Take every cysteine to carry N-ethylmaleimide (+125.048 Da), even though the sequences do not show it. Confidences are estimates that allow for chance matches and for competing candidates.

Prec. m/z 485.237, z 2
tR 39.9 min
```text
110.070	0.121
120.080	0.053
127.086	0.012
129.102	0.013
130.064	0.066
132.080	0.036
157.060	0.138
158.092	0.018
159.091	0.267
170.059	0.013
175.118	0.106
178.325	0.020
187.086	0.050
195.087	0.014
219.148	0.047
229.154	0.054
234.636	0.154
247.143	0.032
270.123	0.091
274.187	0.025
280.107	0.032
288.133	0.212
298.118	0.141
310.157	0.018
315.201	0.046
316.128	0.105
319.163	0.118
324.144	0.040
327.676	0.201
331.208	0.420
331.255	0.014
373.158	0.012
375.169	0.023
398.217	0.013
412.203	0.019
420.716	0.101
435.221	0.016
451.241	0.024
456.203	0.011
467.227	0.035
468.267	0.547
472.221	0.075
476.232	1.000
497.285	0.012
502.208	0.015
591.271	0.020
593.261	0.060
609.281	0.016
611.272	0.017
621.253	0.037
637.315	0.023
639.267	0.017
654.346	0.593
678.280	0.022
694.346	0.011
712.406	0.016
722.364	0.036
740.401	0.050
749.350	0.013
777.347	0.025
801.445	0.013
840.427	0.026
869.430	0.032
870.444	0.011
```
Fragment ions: {"y(1)": 175.12, "y(2)": 274.19, "y(3)": 331.21, "y(4)": 468.27, "y(4)^2": 234.64, "y(5)": 654.35, "y(5)^2": 327.68, "y(6)": 840.43, "y(6)^2": 420.72, "b(2)": 316.13, "b(3)": 502.21, "b(4)": 639.27, "y(1)-NH3": 158.09, "y(4)-NH3": 451.24, "y(5)-NH3": 637.32, "y(5)-NH3^2": 319.16, "y(6)-NH3^2": 412.20, "b(2)-H2O": 298.12, "b(4)-H2O": 621.25, "b(5)-H2O": 678.28, "b(6)-H2O": 777.35, "a(2)": 288.13, "a(4)": 611.27, "precursor-H2O^2": 476.23, "internal HG": 195.09, "internal WH": 324.14, "immonium H": 110.07, "immonium W": 159.09}
Assignment: EWWHGVR (0.99)
Elemental formula: C46H60N14O10 | Calculated mass: 968.4617 Da | Intensity explained: 78% | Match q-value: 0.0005 | Measured neutral mass: 968.459 Da | Order not fixed by the main ion series: none

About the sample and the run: Organisms in this study: Yarrowia lipolytica and Rhodotorula toruloides. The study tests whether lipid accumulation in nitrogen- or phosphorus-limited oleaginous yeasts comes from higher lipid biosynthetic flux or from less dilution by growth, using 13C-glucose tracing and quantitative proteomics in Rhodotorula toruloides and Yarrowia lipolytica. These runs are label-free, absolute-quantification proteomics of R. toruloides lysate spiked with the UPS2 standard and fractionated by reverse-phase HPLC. Experimental condition: strain: IFO0880; material: cells; method: label-free data-dependent acquisition, Orbitrap Fusion Lumos. The digestion used trypsin. Fragment ions were generated by HCD.